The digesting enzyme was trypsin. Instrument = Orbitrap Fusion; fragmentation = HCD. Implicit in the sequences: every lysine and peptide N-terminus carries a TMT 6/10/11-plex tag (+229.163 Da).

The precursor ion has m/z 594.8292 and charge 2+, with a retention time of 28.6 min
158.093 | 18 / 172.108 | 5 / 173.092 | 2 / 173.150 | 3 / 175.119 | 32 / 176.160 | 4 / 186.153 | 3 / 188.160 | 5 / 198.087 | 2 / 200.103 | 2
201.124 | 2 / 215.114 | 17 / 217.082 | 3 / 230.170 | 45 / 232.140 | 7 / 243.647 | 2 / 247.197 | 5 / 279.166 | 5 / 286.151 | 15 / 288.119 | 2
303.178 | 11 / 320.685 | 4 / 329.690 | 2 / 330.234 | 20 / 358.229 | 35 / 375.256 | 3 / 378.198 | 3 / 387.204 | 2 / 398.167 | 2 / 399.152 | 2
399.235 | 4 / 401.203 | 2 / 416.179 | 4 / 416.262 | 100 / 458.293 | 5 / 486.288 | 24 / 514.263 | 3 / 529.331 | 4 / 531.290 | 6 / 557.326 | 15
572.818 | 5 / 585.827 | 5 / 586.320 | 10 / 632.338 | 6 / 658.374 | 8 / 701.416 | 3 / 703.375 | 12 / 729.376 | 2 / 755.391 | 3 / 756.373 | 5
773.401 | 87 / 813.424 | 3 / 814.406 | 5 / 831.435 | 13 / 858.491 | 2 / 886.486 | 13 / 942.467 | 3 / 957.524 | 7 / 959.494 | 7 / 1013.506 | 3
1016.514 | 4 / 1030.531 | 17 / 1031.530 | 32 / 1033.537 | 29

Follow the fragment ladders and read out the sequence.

Neutral mass 1187.644 Da (precursor m/z 594.8292, 2+).

The y ladder begins at 19.018 (water plus a proton) and is read from the C-terminus:
y1 175.119: +156.101 = R
y2 232.140: +57.021 = G
y3 303.178: +71.038 = A
y4 416.262: +113.084 = L/I
y5 531.290: +115.028 = D
y6 632.338: +101.048 = T
y7 703.375: +71.037 = A
y8 831.435: +128.060 = Q
MH+ minus the last y ion: 357.22 = Q with the terminal +229.16

The b series goes from the N-terminus, and its starting value is a proton (1.007):
b1 358.229: +357.222 = Q with the terminal +229.16
b2 486.288: +128.059 = Q
b3 557.326: +71.038 = A
b4 658.374: +101.048 = T
b5 773.401: +115.027 = D
b6 886.486: +113.085 = L/I
b7 957.524: +71.038 = A
The last b ion falls 213.12 short of MH+ minus water, which corresponds to a gap that could be G + R, or N + V

matched_peptide = QQATDIAGR; calculated_mass = 1187.646 Da. Note that the steps do not separate L from I.

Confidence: secure, 99%
Annotated peaks: y1-NH3 158.09 | int QA-CO 172.11 | int AT 173.09 | y1 175.12 | int QA 200.10 | y2-NH3 215.11 | int TD 217.08 | intact tag 230.17 | y2 232.14 | y3-NH3 286.15 | int ATD 288.12 | y3 303.18 | a1 330.23 | b1 358.23 | y4-NH3 399.24 | int ATDI 401.20 | int QATD 416.18 | y4 416.26 | a2 458.29 | b2 486.29 | y5-NH3 514.26 | a3 529.33 | y5 531.29 | b3 557.33 | precursor-H2O 2+ 585.83 | precursor-NH3 2+ 586.32 | y6 632.34 | b4 658.37 | y7 703.38 | b5-H2O 755.39 | b5-NH3 756.37 | b5 773.40 | y8-H2O 813.42 | y8-NH3 814.41 | y8 831.44 | a6 858.49 | b6 886.49 | b7 957.52